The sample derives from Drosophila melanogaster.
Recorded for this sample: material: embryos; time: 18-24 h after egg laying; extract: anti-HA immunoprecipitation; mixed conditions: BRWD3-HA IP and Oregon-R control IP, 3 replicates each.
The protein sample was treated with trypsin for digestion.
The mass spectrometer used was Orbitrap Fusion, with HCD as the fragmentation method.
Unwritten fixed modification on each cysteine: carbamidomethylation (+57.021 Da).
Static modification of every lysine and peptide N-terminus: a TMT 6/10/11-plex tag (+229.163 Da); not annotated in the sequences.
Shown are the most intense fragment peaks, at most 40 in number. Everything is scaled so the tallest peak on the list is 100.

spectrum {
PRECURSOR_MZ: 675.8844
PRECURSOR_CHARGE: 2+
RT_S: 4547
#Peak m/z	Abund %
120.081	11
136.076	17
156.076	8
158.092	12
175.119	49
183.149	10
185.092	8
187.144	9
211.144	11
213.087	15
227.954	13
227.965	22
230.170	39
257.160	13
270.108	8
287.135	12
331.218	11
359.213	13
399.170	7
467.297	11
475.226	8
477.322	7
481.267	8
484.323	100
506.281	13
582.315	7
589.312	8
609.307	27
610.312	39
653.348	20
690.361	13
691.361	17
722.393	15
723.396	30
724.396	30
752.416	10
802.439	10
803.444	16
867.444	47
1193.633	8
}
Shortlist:
1) EFFVDPIVR, 99%
Molecular formula: C62[13C]4H100N13[15N]O16
Intensity explained: 54%
Bonds covered: 6 of 8
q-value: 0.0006
Species: Drosophila melanogaster
Observed mass: 1349.754 Da
Residues the ladder does not order: P6-V8
Ions assigned:
175.119 y1
484.323 y4
359.213 b1
506.281 b2
653.348 b3
752.416 b4
867.444 b5
158.092 y1-NH3
257.160 y2-NH3
467.297 y4-NH3
331.218 a1
183.149 internal PI-CO
185.092 internal DP-CO
211.144 internal PI
213.087 internal DP
120.081 imm. F
230.170 whole tag